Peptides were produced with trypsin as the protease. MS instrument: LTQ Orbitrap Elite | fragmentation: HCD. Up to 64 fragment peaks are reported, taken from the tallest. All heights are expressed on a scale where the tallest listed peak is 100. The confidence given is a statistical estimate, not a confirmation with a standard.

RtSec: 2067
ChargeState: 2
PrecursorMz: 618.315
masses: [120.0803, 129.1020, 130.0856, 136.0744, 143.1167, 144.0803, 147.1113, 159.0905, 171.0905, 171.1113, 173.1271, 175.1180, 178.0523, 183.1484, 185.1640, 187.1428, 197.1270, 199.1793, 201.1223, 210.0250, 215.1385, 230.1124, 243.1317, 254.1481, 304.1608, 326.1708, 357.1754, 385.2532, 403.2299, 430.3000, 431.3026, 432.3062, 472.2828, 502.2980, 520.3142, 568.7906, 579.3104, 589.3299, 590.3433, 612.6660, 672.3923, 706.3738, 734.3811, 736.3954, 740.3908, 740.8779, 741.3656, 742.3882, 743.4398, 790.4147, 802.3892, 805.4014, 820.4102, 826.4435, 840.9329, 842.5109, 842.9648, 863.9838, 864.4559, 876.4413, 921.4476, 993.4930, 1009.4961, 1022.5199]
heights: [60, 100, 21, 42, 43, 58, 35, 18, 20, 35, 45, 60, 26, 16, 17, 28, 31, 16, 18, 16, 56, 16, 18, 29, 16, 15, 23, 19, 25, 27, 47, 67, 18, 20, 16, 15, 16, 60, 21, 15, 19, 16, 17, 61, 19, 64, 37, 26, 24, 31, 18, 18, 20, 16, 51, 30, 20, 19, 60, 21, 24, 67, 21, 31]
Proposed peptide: EIEQFSVVER, confident
Modified residues: none
Formula: C54H86N14O19
Calculated mass: 1234.6194 Da
Bond coverage: 8 of 9
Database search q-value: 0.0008
Neutral mass: 1234.615 Da
Residues the ladder does not order: E1-I2
Ion assignments:
120.0803  F immonium
175.1180  y1
215.1385  a2
243.1317  b2
304.1608  y2
403.2299  y3
502.2980  y4
589.3299  y5
736.3954  y6
864.4559  y7
993.4930  y8